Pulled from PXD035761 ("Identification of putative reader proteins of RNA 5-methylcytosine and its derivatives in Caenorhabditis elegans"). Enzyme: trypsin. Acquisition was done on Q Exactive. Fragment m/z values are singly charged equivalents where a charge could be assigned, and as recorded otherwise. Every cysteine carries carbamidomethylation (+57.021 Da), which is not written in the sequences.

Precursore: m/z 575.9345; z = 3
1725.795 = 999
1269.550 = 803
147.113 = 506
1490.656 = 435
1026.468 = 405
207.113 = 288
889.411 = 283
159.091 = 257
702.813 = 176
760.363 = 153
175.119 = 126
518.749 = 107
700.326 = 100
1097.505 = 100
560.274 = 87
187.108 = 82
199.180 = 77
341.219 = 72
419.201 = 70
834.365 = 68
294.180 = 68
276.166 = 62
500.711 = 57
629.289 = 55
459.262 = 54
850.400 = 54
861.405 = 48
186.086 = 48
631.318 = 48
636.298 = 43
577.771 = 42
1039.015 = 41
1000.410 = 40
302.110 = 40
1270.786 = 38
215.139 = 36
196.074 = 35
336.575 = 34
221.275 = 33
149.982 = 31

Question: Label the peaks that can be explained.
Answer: 147.113 = y1, 294.180 = y2, 629.289 = y5, 700.326 = y6, 419.201 = y7 2+, 631.318 = b5, 760.363 = b6, 889.411 = b7, 1026.468 = b8, 1097.505 = b9, 577.771 = b10 2+, 1269.550 = b11, 1725.795 = precursor, 215.139 = int. TI

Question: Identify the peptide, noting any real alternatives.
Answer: RMTIEEEHAGDYFK
Match confidence: 0.99
Also possible: none

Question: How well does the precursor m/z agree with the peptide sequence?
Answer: Theoretical m/z = 575.9349, thus error = -0.7 ppm.

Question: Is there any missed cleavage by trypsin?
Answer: 1 found, after R1.